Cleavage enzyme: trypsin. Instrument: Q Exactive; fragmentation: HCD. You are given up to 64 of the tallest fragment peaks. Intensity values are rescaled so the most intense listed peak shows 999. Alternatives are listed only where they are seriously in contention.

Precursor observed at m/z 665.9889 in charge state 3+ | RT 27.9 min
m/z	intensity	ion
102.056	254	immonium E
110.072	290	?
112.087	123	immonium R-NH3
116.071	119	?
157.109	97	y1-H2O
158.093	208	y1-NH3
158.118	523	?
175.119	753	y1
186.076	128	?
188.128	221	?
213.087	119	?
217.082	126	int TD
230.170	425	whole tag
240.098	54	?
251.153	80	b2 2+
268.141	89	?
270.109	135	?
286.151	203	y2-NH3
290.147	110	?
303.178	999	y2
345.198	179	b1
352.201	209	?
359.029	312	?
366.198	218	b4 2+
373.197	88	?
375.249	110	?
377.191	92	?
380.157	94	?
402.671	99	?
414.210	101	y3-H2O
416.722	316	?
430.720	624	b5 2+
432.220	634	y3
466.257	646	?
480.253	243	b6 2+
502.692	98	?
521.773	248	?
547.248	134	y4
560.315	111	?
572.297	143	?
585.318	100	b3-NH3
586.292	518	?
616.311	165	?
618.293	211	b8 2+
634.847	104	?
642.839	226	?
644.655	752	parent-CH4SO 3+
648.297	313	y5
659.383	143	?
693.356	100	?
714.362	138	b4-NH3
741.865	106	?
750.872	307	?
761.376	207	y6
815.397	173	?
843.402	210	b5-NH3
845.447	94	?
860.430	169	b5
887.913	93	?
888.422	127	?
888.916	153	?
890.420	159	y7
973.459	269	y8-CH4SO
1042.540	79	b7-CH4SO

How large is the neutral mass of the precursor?
1994.945 Da; that is (m/z − 1.00728) times 3.

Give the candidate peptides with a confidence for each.
(+229.16)-DRTEEVM(+15.99)ELTDEQR (secure)

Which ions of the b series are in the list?
b1, b2, b4, b5, b6 and b8.

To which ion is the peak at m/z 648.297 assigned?
You are looking at y5 at m/z 648.297, which corresponds to the last 5 residues (TDEQR), charge 1+.

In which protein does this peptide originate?
Ubiquitin carboxyl-terminal hydrolase 47 (Usp47, Q8BY87), residues 1320 to 1333.

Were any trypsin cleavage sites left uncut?
Cleavage was missed after R2, for a total of 1.